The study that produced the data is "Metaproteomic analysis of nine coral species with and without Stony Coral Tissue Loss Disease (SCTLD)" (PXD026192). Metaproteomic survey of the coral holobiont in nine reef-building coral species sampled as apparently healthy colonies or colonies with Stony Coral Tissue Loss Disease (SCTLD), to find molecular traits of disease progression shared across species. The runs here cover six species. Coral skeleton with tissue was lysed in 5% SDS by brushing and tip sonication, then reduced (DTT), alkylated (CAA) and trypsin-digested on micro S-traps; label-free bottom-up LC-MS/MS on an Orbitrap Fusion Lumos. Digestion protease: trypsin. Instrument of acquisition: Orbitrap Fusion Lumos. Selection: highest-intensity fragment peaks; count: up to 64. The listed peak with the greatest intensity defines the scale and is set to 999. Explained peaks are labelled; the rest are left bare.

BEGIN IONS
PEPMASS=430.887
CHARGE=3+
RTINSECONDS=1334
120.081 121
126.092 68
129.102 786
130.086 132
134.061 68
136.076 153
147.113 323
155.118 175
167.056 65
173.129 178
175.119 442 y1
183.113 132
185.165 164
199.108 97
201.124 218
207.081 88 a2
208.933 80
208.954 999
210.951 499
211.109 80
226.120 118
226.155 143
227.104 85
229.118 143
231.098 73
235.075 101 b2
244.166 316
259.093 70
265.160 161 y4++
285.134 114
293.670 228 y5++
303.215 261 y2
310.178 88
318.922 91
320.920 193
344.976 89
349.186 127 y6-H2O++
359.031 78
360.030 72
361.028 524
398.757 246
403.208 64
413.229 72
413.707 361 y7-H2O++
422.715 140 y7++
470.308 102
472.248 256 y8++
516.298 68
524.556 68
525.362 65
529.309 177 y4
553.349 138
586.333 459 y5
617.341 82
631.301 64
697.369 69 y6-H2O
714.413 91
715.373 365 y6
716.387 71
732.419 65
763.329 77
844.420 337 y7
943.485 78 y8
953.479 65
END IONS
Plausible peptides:
  M[+15.9949]SLVEEGPEKR [0.90]
Modifications: oxidation on M1
Formula: C53H91N15O20S
Calculated monoisotopic mass: 1289.6286 Da
Share of listed intensity explained: 32%
Cleavages seen: 8 of 10
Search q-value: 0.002
Precursor neutral mass: 1289.639 Da
Residues whose order the peaks leave open: M1-S2, P8-E9